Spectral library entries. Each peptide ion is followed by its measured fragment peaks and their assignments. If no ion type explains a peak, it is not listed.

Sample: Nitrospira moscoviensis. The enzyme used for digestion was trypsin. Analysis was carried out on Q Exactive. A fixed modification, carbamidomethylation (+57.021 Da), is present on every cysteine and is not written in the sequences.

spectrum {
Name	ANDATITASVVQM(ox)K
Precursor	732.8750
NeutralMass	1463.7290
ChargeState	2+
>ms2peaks
129.103, 30 [y1-H2O]
130.086, 12 [y1-NH3]
147.113, 12 [y1]
169.062, 29 [b2-NH3]
186.088, 42 [b2]
230.151, 17 [y2-CH4SO]
270.108, 17 [int DAT-H2O]
283.109, 10 [b3-H2O]
284.088, 13 [b3-NH3]
288.119, 9 [int DAT]
294.149, 23 [y2]
301.115, 100 [b3]
355.125, 21 [b4-NH3]
358.209, 21 [y3-CH4SO]
372.156, 15 [b4]
404.195, 25 [y3-H2O]
405.184, 29 [y3-NH3]
422.206, 16 [y3]
455.188, 18 [b5-H2O]
457.277, 31 [y4-CH4SO]
521.275, 28 [y4]
643.375, 26 [y6-CH4SO]
707.369, 22 [y6]
714.418, 18 [y7-CH4SO]
778.411, 15 [y7]
879.459, 44 [y8]
928.544, 17 [y9-CH4SO]
992.538, 13 [y9]
1093.581, 16 [y10]
}
Reliability: 0.99